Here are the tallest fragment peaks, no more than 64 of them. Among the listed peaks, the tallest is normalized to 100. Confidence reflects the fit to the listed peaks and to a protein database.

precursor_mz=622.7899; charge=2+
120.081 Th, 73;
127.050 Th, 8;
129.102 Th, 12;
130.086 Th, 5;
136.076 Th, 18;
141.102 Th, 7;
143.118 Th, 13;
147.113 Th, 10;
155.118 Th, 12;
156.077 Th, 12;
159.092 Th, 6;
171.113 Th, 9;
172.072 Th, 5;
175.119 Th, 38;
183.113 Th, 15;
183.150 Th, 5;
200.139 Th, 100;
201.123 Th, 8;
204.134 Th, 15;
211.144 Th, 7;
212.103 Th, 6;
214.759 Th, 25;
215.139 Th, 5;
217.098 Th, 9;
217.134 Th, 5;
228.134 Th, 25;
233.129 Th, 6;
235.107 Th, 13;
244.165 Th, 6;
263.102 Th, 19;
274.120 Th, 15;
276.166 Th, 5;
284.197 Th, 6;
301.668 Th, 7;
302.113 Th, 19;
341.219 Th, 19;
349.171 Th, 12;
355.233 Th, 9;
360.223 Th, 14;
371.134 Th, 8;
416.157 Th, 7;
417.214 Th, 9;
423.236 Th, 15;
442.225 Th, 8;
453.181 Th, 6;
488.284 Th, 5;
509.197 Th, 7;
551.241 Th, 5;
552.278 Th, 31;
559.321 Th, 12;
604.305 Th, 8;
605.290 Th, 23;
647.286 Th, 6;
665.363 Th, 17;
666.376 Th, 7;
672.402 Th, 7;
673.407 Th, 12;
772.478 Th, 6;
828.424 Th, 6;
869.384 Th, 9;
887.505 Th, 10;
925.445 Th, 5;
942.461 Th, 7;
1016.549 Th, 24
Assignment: FDLSNNHPLGM
Conf.: low
Lower-ranked matches: none
Neutral mass: 1243.565 Da
Ions assigned: 120.081 [immonium F] | 263.102 [b2] | 235.107 [a2] | 417.214 [y4] | 869.384 [y8]

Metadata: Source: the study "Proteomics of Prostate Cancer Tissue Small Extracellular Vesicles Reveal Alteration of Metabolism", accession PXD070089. Taxon: Mus musculus. sEVs isolated by ultracentrifugation with an iodixanol cushion; urea lysis, reduction and alkylation, acetone precipitation, trypsin digestion, C18 desalting; label-free LC-MS/MS on a Q Exactive HF. The sample: material: prostate tissue small extracellular vesicles; extract: ultracentrifugation with iodixanol density cushion. The peptides result from digestion with trypsin. Instrument = Q Exactive HF; fragmentation = HCD.